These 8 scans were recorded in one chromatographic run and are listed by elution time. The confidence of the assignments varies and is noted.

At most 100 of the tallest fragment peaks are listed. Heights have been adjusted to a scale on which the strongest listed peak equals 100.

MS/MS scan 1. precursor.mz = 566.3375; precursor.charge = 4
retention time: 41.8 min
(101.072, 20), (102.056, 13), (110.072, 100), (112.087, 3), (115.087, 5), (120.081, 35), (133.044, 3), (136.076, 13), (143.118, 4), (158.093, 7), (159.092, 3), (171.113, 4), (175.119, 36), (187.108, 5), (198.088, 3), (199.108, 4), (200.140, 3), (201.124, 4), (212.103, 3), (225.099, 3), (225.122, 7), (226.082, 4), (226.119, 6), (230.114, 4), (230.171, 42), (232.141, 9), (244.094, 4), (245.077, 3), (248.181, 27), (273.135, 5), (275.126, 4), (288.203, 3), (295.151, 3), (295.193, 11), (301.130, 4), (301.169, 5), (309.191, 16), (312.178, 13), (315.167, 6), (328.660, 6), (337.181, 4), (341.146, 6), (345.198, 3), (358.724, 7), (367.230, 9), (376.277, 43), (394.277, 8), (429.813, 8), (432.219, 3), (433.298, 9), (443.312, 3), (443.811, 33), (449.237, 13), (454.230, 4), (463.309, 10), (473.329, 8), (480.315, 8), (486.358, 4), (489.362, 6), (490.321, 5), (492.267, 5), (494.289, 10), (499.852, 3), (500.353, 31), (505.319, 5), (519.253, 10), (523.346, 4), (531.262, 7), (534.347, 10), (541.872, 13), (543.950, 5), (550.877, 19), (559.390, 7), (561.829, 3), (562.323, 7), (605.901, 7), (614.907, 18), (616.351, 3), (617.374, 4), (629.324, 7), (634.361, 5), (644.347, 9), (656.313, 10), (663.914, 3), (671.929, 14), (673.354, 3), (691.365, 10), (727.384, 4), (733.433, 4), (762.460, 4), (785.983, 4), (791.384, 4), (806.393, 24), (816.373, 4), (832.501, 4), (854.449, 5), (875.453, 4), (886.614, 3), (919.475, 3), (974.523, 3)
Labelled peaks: 175.119 y1, 312.178 y2, 449.237 y3, 225.122 y3 2+, 562.323 y4, 691.365 y5, 806.393 y6, 919.475 y7, 492.267 y12 3+, 394.277 b3 2+, 886.614 b4, 443.811 b4 2+, 500.353 b5 2+, 550.877 b6 2+, 614.907 b7 2+, 671.929 b8 2+, 785.983 b10 2+, 158.093 y1-NH3, 295.151 y2-NH3, 673.354 y5-H2O, 337.181 y5-H2O 2+, 541.872 b6-H2O 2+, 605.901 b7-H2O 2+, 561.829 precursor-NH3 4+, 201.124 int(VT), 212.103 int(TQ-H2O), 230.114 int(TQ), 245.077 int(DE), 275.126 int(HH), 101.072 imm(Q), 102.056 imm(E), 110.072 imm(H), 112.087 imm(R-NH3), 230.171 cleaved tag
Best candidate: [TMT6plex]-K[TMT6plex]VTVITQNIDELHHR isolated at M+1 (confidence 0.99)
Cleavages seen: 12 of 14

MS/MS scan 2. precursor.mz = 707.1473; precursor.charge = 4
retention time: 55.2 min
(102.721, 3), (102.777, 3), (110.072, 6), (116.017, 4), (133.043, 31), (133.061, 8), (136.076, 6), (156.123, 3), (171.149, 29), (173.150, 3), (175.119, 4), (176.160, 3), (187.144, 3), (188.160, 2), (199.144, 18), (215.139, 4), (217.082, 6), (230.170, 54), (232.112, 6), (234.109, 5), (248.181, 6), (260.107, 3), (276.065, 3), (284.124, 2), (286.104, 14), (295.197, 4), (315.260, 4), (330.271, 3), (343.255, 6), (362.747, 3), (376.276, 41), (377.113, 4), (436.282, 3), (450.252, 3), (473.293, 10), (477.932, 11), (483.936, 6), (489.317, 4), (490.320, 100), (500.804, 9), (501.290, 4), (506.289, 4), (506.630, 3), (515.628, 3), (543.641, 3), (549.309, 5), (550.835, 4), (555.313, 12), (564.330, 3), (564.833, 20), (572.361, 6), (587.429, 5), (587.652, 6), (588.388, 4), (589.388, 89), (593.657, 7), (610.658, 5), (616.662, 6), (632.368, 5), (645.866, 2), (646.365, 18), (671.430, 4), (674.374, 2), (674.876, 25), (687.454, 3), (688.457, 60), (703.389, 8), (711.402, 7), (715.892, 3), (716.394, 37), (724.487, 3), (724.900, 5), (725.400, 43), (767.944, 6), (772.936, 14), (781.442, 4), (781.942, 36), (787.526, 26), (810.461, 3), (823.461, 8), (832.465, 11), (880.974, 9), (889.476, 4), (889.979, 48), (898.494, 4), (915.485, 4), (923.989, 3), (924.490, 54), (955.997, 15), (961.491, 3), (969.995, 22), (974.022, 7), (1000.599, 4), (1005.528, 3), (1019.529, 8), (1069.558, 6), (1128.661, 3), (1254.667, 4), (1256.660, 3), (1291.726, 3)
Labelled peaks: 376.276 y1, 490.320 y2, 589.388 y3, 295.197 y3 2+, 688.457 y4, 787.526 y5, 587.429 b1, 724.487 b2, 362.747 b2 2+, 436.282 b3 2+, 1000.599 b4, 500.804 b4 2+, 1128.661 b5, 564.833 b5 2+, 1291.726 b6, 646.365 b6 2+, 674.876 b7 2+, 450.252 b7 3+, 725.400 b8 2+, 483.936 b8 3+, 781.942 b9 2+, 832.465 b10 2+, 555.313 b10 3+, 889.979 b11 2+, 593.657 b11 3+, 969.995 b12 2+, 1019.529 b13 2+, 473.293 y2-NH3, 572.361 y3-NH3, 671.430 y4-NH3, 716.394 b8-H2O 2+, 772.936 b9-H2O 2+, 823.461 b10-H2O 2+, 880.974 b11-H2O 2+, 171.149 int(VV-CO), 187.144 int(TL-CO), 199.144 int(VV), 215.139 int(TL), 217.082 int(TD), 232.112 int(C[Carbamidomethyl]V-CO), 260.107 int(C[Carbamidomethyl]V), 276.065 int(DC[Carbamidomethyl]), 377.113 int(TDC[Carbamidomethyl]), 110.072 imm(H), 133.043 imm(C(cam)), 136.076 imm(Y), 230.170 cleaved tag
Best candidate: [TMT6plex]-K[TMT6plex]HFEQYGTLTDC[Carbamidomethyl]VVVVNK[TMT6plex] isolated at M+1 (confidence 0.99)
Cleavages seen: 17 of 17

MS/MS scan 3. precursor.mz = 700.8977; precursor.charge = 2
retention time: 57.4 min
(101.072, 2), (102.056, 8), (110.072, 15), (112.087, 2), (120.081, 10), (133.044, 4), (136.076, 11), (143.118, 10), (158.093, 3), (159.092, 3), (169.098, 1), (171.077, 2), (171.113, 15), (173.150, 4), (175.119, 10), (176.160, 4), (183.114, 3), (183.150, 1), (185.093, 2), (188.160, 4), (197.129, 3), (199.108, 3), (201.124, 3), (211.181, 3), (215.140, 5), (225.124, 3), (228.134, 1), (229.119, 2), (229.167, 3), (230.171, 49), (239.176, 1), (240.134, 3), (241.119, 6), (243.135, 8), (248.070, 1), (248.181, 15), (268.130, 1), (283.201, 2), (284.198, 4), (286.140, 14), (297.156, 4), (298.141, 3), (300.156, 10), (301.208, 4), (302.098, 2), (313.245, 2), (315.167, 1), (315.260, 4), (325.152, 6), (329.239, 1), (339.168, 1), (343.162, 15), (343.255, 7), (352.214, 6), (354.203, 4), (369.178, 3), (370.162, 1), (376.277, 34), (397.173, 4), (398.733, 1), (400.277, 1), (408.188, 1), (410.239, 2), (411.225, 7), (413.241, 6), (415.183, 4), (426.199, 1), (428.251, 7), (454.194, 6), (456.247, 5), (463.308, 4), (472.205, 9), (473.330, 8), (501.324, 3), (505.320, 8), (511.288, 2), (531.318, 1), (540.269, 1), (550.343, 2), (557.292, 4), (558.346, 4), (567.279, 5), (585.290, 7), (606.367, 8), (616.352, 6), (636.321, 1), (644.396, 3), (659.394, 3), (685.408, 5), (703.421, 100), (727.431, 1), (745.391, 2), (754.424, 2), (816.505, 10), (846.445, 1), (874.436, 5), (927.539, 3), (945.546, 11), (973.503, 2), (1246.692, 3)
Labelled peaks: 376.277 y1, 505.320 y2, 606.367 y3, 703.421 y4, 816.505 y5, 945.546 y6, 286.140 b3, 343.162 b4, 456.247 b5, 585.290 b6, 685.408 y4-H2O, 927.539 y6-H2O, 268.130 b3-H2O, 325.152 b4-H2O, 567.279 b6-H2O, 315.167 a4, 428.251 a5, 557.292 a6, 284.198 int(LGI), 300.156 int(GIE), 413.241 int(LGIE), 102.056 imm(E), 230.171 cleaved tag
Best candidate: GDLGIEIPTEK[TMT6plex] (confidence 0.98)
Precursor error: +3.4 ppm
Cleavages seen: 8 of 10

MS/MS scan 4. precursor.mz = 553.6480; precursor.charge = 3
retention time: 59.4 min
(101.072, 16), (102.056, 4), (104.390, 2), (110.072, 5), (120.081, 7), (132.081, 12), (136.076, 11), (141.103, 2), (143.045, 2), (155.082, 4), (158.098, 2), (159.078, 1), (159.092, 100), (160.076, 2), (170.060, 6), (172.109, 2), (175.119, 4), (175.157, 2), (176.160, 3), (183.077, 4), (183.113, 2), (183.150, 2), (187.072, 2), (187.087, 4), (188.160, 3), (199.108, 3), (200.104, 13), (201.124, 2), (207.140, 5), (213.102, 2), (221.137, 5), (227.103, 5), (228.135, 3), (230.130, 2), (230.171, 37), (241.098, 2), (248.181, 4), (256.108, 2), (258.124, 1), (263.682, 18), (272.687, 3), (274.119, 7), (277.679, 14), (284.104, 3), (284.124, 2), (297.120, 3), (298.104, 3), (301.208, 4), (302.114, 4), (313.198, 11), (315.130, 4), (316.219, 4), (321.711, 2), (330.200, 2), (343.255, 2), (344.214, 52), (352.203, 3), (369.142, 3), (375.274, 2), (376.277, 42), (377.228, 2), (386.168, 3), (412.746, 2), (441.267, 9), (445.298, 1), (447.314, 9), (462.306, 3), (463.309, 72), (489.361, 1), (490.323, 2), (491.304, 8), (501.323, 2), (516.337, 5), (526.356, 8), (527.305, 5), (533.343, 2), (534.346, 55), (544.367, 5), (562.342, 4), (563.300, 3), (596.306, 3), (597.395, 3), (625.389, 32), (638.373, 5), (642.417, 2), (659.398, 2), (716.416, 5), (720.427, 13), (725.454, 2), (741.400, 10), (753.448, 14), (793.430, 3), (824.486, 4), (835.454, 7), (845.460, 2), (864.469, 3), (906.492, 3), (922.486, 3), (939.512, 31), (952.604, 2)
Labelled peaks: 376.277 y1, 463.309 y2, 534.346 y3, 720.427 y4, 835.454 y5, 906.492 y6, 344.214 b1, 441.267 b2, 625.389 b4, 753.448 b5, 824.486 b6, 939.512 b7, 445.298 y2-H2O, 516.337 y3-H2O, 352.203 y4-NH3 2+, 922.486 b7-NH3, 316.219 a1, 526.356 a3, 597.395 a4, 725.454 a5, 159.078 int(AS), 172.109 int(AQ-CO), 187.072 int(AD), 200.104 int(AQ), 230.130 int(WA-CO), 258.124 int(WA), 274.119 int(DW-CO), 302.114 int(DW), 315.130 int(QAD), 386.168 int(AQAD), 596.306 int(PLAQAD), 101.072 imm(Q), 159.092 imm(W), 230.171 cleaved tag
Best candidate: [TMT6plex]-NPLAQADWASK[TMT6plex] (confidence 0.99)
Precursor error: +1.7 ppm
Cleavages seen: 9 of 10

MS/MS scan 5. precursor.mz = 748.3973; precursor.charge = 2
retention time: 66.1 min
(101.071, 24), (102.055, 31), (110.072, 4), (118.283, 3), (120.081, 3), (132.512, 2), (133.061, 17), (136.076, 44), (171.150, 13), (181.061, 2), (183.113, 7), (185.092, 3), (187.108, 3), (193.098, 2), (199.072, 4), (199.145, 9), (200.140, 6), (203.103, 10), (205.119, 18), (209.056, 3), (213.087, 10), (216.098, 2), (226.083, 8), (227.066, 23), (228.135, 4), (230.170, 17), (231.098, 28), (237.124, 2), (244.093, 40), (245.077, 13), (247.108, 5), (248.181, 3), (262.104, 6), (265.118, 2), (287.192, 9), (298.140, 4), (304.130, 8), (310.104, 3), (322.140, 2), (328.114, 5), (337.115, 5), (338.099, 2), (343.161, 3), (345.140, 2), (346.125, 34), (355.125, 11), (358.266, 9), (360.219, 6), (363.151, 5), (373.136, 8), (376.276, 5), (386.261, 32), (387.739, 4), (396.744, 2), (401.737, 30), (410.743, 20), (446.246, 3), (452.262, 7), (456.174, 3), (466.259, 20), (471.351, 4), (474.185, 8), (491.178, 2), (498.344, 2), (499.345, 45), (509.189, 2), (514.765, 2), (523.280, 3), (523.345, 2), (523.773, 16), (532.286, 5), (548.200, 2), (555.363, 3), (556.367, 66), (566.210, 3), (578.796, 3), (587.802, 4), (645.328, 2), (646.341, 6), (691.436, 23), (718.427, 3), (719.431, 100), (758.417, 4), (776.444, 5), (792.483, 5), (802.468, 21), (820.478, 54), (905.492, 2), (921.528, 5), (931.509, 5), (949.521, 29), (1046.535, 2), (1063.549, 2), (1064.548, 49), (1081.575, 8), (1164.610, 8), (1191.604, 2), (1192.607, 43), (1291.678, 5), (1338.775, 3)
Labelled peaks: 205.119 y2, 287.192 b1, 386.261 b2, 499.345 b3, 556.367 b4, 719.431 b5, 820.478 b6, 949.521 b7, 1064.548 b8, 1192.607 b9, 1291.678 b10, 187.108 y2-H2O, 802.468 b6-H2O, 931.509 b7-H2O, 1046.535 b8-H2O, 358.266 a2, 471.351 a3, 691.436 a5, 792.483 a6, 921.528 a7, 1164.610 a9, 171.150 int(VV-CO), 199.145 int(VV), 200.140 int(QV-CO), 203.103 int(TE-CO), 213.087 int(TE-H2O), 216.098 int(DQ-CO), 227.066 int(ED-H2O), 228.135 int(QV), 231.098 int(TE), 237.124 int(YT-CO), 244.093 int(DQ), 245.077 int(ED), 247.108 int(YT-H2O), 265.118 int(YT), 304.130 int(GYT-H2O), 322.140 int(GYT), 328.114 int(TED-H2O), 343.161 int(DQV), 346.125 int(TED), 355.125 int(EDQ-H2O), 373.136 int(EDQ), 474.185 int(TEDQ), 509.189 int(YTED), 101.071 imm(Q), 102.055 imm(E), 136.076 imm(Y), 230.170 cleaved tag
Best candidate: [TMT6plex]-GVLGYTEDQVVS (confidence 0.99)
Precursor error: +2.1 ppm
Cleavages seen: 10 of 11

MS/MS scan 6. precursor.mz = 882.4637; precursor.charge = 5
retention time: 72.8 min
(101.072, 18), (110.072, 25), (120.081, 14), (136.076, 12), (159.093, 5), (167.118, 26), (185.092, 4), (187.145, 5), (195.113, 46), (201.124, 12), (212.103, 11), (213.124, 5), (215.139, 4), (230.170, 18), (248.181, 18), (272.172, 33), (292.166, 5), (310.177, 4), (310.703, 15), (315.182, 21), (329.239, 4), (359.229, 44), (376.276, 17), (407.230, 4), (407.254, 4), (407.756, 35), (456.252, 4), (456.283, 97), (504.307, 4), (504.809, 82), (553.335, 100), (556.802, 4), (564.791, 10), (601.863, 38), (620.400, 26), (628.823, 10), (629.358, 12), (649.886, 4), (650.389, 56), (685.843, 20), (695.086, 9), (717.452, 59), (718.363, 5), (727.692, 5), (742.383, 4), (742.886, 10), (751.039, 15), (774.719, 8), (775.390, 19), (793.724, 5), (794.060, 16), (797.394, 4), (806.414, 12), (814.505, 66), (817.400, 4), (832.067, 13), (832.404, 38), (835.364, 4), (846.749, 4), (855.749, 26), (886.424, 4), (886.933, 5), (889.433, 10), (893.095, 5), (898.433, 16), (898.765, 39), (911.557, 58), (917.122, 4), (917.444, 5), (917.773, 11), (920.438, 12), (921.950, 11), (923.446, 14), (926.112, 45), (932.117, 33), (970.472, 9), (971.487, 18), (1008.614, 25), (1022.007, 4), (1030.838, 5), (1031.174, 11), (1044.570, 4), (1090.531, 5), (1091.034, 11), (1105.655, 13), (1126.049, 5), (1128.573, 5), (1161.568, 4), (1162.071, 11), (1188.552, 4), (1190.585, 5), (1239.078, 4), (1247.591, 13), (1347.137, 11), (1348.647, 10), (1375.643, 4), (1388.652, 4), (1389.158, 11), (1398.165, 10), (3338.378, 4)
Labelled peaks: 376.276 y1, 620.400 y3, 310.703 y3 2+, 717.452 y4, 359.229 y4 2+, 814.505 y5, 407.756 y5 2+, 911.557 y6, 456.283 y6 2+, 1008.614 y7, 504.809 y7 2+, 1105.655 y8, 553.335 y8 2+, 601.863 y9 2+, 650.389 y10 2+, 629.358 b3, 315.182 b3 2+, 1128.573 b7, 564.791 b7 2+, 628.823 b8 2+, 685.843 b9 2+, 742.383 b10 2+, 806.414 b11 2+, 886.424 b12 2+, 921.950 b13 2+, 971.487 b14 2+, 1022.007 b15 2+, 1090.531 b16 2+, 1126.049 b17 2+, 751.039 b17 3+, 1161.568 b18 2+, 774.719 b18 3+, 793.724 b19 3+, 1247.591 b20 2+, 832.067 b20 3+, 855.749 b21 3+, 1347.137 b22 2+, 898.433 b22 3+, 932.117 b23 3+, 1239.078 b20-NH3 2+, 1388.652 b23-H2O 2+, 1389.158 b23-NH3 2+, 167.118 int(PP-CO), 187.145 int(TI-CO), 195.113 int(PP), 201.124 int(VT), 215.139 int(TI), 292.166 int(PPP), 101.072 imm(Q), 110.072 imm(H), 120.081 imm(F), 159.093 imm(W), 230.170 cleaved tag, 742.886 b10 2+ iso1, 794.060 b19 3+ iso1, 832.404 b20 3+ iso1, 886.933 b12 2+ iso1, 898.765 b22 3+ iso1, 1091.034 b16 2+ iso1, 1162.071 b18 2+ iso1
Best candidate: [TMT6plex]-RQDWNAQQNLQC[Carbamidomethyl]AVTHAAGN[Deamidated]AQTIVTPPPPPPPPFK[TMT6plex] isolated at M+2 (confidence 0.85)
Cleavages seen: 27 of 35

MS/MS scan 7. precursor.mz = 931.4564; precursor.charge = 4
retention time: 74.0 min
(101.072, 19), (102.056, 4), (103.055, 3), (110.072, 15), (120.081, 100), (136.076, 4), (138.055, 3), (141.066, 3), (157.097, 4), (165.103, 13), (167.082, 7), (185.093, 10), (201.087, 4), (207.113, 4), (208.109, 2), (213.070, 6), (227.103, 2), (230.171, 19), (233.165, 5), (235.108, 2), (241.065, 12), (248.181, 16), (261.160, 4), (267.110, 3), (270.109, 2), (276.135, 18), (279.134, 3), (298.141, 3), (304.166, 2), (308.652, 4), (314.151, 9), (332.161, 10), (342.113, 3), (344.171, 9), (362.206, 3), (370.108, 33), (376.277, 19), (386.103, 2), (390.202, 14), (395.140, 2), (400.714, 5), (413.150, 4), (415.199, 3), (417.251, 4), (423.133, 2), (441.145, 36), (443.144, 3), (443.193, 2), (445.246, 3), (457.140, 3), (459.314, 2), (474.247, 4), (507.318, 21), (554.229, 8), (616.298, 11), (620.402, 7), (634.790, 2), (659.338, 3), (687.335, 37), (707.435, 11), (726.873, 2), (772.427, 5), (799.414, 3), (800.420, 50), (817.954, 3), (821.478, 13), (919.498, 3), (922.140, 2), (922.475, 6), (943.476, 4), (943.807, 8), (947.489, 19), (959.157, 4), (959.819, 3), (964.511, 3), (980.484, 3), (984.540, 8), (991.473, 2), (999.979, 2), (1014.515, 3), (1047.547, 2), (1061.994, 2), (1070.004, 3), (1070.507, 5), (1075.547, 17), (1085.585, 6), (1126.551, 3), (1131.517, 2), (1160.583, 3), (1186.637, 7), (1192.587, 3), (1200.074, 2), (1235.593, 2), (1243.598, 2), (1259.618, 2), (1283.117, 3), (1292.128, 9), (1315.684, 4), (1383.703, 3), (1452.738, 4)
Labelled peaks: 376.277 y1, 507.318 y2, 620.402 y3, 707.435 y4, 821.478 y5, 984.540 y6, 1085.585 y7, 1186.637 y8, 1315.684 y9, 1452.738 y10, 726.873 y10 2+, 999.979 y15 2+, 390.202 b1, 616.298 b3, 687.335 b4, 800.420 b5, 947.489 b6, 1075.547 b7, 991.473 y15-NH3 2+, 362.206 a1, 659.338 a4, 772.427 a5, 919.498 a6, 1047.547 a7, 157.097 int(PS-CO), 167.082 int(PS-H2O), 185.093 int(PS), 201.087 int(EA), 207.113 int(SF-CO), 227.103 int(PE), 233.165 int(LF-CO), 235.108 int(SF), 261.160 int(LF), 267.110 int(HE), 276.135 int(FQ), 298.141 int(PEA), 314.151 int(PSF-H2O), 332.161 int(PSF), 445.246 int(PSFL), 101.072 imm(Q), 102.056 imm(E), 110.072 imm(H), 120.081 imm(F), 136.076 imm(Y), 230.171 cleaved tag
Best candidate: [TMT6plex]-C[Carbamidomethyl]PEALFQPSFLGM[Oxidation]ESC[Carbamidomethyl]GIHETTYNSIMK[TMT6plex] isolated at M+1 (confidence 0.90); or [TMT6plex]-C[Carbamidomethyl]PEALFQP[Oxidation]SFLGMESC[Carbamidomethyl]GIHETTYNSIMK[TMT6plex] isolated at M+1 (confidence 0.10)
The doubt is over which residue is modified.
Cleavages seen: 17 of 27

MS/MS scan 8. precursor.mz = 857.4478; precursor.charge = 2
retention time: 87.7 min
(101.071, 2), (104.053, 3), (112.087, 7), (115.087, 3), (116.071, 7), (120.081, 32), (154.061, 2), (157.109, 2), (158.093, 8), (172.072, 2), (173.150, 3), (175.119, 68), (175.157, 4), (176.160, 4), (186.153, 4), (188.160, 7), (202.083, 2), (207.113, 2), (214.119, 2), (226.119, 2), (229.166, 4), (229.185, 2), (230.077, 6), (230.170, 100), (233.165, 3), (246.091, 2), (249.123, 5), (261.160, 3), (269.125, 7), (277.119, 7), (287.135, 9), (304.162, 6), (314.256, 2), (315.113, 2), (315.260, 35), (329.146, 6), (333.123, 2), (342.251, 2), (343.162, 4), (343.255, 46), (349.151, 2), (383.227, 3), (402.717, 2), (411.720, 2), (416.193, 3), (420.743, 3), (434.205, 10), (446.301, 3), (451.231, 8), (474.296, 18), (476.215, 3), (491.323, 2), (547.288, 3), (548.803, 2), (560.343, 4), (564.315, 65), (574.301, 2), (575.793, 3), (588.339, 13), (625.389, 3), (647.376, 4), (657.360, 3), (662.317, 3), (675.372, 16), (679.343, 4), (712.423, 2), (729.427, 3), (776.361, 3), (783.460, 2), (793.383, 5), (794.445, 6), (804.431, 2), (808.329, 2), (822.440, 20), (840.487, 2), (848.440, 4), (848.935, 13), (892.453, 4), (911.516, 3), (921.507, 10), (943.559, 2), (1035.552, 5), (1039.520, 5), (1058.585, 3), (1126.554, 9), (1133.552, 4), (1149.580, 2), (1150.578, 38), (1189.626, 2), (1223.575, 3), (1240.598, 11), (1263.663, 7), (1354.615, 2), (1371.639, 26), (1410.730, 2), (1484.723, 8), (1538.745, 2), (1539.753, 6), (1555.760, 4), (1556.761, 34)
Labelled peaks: 175.119 y1, 304.162 y2, 451.231 y3, 564.315 y4, 679.343 y5, 793.383 y6, 892.453 y7, 1039.520 y8, 1126.554 y9, 1240.598 y10, 1371.639 y11, 343.255 b1, 474.296 b2, 588.339 b3, 675.372 b4, 822.440 b5, 921.507 b6, 1035.552 b7, 1150.578 b8, 1263.663 b9, 1410.730 b10, 157.109 y1-H2O, 158.093 y1-NH3, 287.135 y2-NH3, 434.205 y3-NH3, 547.288 y4-NH3, 662.317 y5-NH3, 776.361 y6-NH3, 1223.575 y10-NH3, 1354.615 y11-NH3, 657.360 b4-H2O, 804.431 b5-H2O, 1133.552 b8-NH3, 315.260 a1, 446.301 a2, 560.343 a3, 647.376 a4, 794.445 a5, 848.440 precursor-H2O 2+, 848.935 precursor-NH3 2+, 202.083 int(NS), 214.119 int(VN), 230.077 int(ND), 233.165 int(IF-CO), 246.091 int(MN), 249.123 int(FE-CO), 261.160 int(IF), 277.119 int(FE), 315.113 int(MNS-H2O), 329.146 int(VND), 333.123 int(MNS), 343.162 int(NDI), 349.151 int(NSF), 476.215 int(FVND), 104.053 imm(M), 112.087 imm(R-NH3), 120.081 imm(F), 230.170 cleaved tag
Best candidate: [TMT6plex]-IMNSFVNDIFER (confidence 0.70); or [TMT6plex]-IMNSFVNDLFER (confidence 0.25)
These differ only by I and L, which have the same mass.

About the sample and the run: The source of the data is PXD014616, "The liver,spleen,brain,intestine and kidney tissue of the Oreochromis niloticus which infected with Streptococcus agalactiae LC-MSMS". Sample from Oreochromis niloticus niloticus. Nile tilapia were infected with a virulent Streptococcus agalactiae strain (HN016) or its attenuated passage-derived strain (YM001), alongside uninfected controls, to study how the pathogen causes acute meningitis. Host tissues were analysed by TMT-labelled quantitative proteomics with high-pH peptide fractionation. Sample conditions: fraction: 5. The proteins had been digested by trypsin. MS/MS on Q Exactive, fragmentation by HCD.